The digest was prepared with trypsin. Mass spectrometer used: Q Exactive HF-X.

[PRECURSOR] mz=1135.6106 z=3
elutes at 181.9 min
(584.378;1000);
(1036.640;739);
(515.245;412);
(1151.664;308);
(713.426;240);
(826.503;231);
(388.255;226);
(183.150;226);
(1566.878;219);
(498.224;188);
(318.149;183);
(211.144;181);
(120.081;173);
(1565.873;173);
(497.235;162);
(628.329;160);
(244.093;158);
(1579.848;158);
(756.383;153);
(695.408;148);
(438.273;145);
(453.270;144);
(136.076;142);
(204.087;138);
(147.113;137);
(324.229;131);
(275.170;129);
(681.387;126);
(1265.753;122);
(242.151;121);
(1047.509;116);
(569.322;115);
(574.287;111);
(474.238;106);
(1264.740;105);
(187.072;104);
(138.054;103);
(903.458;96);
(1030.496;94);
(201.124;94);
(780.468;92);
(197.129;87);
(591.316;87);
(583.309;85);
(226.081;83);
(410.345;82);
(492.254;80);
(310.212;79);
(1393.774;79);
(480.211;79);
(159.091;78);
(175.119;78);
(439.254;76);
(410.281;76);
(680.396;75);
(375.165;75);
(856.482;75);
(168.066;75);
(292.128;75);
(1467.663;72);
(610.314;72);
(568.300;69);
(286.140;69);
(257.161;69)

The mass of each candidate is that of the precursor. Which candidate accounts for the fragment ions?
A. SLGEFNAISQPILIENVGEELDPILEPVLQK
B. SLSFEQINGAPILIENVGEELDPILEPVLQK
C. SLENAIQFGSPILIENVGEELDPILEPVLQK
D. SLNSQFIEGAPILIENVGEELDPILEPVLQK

Answer: C (SLENAIQFGSPILIENVGEELDPILEPVLQK). Tally of matched b and y ions: 13 for A, 13 for B, 17 for C and 13 for D.

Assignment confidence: 99%
Peak annotations: y1 +K 147.11, y2 +Q 275.17, y3 +L 388.26, y5 +PV 584.38, y6 +E 713.43, y7 +L 826.50, y9 +PI 1036.64, y10 +D 1151.66, y11 +L 1264.74, y12 +E 1393.77, y14 +GE 1579.85, b2 +SL 201.12, b5 +ENA 515.25, b6 +I 628.33, b7 +Q 756.38, b8 +F 903.46, b10 +GS 1047.51, y2-H2O 257.16, y6-H2O 695.41, b5-H2O 497.24, b5-NH3 498.22, b6-H2O 610.31, b10-NH3 1030.50, internal PI-CO 183.15, internal GE 187.07, internal PV 197.13, internal PI 211.14, internal EN-H2O 226.08, internal IQ 242.15, internal EN 244.09, internal VGE 286.14, internal FGS 292.13, internal PVL 310.21, internal PIL 324.23, internal PVLQ 438.27, internal LDPI 439.25, internal PILE 453.27, internal PILIEN 680.40, immonium F 120.08, y11 isotope 1265.75